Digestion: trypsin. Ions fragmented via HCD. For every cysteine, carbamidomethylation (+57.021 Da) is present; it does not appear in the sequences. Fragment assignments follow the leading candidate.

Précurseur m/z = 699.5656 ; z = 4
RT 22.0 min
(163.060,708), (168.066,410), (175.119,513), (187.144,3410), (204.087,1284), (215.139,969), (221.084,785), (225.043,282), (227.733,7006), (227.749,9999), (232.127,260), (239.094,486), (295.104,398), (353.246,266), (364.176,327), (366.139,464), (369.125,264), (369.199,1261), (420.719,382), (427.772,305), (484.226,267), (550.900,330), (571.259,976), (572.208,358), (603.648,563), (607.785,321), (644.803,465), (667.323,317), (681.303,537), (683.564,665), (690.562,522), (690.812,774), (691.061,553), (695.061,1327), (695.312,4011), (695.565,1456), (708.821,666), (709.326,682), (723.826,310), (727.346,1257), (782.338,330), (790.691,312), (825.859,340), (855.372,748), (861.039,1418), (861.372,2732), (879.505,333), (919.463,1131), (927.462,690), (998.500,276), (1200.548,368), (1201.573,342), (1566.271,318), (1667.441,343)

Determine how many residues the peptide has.
Residues: 28.

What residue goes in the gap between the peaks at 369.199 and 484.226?
Gap 115.027: aspartate (D), residue mass 115.027.

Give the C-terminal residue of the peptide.
Arginine, i.e. R.

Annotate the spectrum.
175.12 y1, 369.20 y3, 484.23 y4, 571.26 y5, 727.35 y7, 364.18 y7++, 420.72 y8++, 927.46 y9, 998.50 y10, 1200.55 y12, 708.82 y14++, 782.34 y15++, 825.86 y16++, 550.90 y16+++, 861.04 y26+++, 215.14 b2, 855.37 b26+++, 607.79 b13-H2O++, 681.30 b14-H2O++, 187.14 a2, 683.56 parent-CH4SO++++, 695.06 parent-H2O++++, 695.31 parent-NH3++++, 695.57 parent-NH3++++ iso1, 709.33 y14++ iso1, 861.37 y26+++ iso1

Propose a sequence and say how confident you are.
TITSAHSTSTGTSM[Oxidation]ESDSASLGVSDHGR [0.99]

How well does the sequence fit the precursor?
The theoretical m/z is 699.5651, which gives an error of +0.8 ppm.